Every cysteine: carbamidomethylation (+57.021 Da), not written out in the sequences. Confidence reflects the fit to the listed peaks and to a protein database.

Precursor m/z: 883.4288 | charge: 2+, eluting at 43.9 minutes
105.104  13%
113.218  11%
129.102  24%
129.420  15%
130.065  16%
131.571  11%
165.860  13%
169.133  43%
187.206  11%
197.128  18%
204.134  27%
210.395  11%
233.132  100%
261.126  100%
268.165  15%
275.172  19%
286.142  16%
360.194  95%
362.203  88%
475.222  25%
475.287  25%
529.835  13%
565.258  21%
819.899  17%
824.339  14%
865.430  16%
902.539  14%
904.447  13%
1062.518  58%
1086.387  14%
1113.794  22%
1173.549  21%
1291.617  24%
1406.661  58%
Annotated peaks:
  204.134 y2 +GK
  275.172 y3 +A
  362.203 y4 +S
  475.287 y5 +I
  904.447 y8 +DQW
  1062.518 y10 +GT
  1291.617 y12 +TQ
  1406.661 y13 +D
  261.126 b2 +M(+15.99)L
  360.194 b3 +V
  475.222 b4 +D
  129.102 y1-H2O
  1173.549 y11-NH3
  197.128 b2-CH4SO
  233.132 a2
Top hit: M(+15.99)LVDTQGTDQWISAGK, high, 99%
PTMs: oxidation on M1 | Calculated mass: 1764.8353 Da | Precursor mass error: +4.4 ppm | Share of listed intensity explained: 69% | Backbone bonds with an ion: 9 of 15 | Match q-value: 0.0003 | Measured neutral mass: 1764.843 Da

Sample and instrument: The study covers Homo sapiens and Mycobacterium tuberculosis H37Rv. Digestion of the proteins employed trypsin. The instrument in this experiment was Q Exactive HF-X.